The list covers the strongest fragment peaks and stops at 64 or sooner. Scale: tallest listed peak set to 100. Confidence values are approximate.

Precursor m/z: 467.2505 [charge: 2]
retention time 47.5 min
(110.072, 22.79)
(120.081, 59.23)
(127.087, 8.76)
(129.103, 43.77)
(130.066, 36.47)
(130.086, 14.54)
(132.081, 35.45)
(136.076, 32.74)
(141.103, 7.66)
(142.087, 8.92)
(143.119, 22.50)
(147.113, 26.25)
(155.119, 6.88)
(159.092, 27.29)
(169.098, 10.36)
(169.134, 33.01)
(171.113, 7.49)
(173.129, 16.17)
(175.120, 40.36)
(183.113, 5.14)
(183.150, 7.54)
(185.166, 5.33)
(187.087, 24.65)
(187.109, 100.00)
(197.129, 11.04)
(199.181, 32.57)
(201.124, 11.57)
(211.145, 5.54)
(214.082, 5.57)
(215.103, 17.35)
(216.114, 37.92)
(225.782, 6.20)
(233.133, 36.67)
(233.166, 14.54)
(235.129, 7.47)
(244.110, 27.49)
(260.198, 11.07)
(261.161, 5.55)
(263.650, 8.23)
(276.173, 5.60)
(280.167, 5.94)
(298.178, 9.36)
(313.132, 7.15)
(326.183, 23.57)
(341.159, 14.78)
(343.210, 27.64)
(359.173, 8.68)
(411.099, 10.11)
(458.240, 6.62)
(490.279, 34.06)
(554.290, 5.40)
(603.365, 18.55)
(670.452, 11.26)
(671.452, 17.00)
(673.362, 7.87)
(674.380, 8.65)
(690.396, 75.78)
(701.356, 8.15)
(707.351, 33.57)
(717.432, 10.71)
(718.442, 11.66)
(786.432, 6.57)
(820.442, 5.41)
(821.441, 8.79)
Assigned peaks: 690.396 is y6 | 120.081 is imm. F | 175.120 is y1 | 216.114 is a2 | 490.279 is y4 | 343.210 is y3 | 244.110 is b2 | 159.092 is imm. W | 326.183 is y3-NH3 | 603.365 is y5 | 313.132 is b3-H2O
Leading candidate: GWSLFPAR (99%)
Calculated mass: 932.4868 Da
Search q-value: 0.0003
Precursor neutral mass: 932.486 Da
Residues whose order the peaks leave open: G1-W2, P6-A7

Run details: The protein sample was treated with trypsin for digestion. Fragmentation: HCD.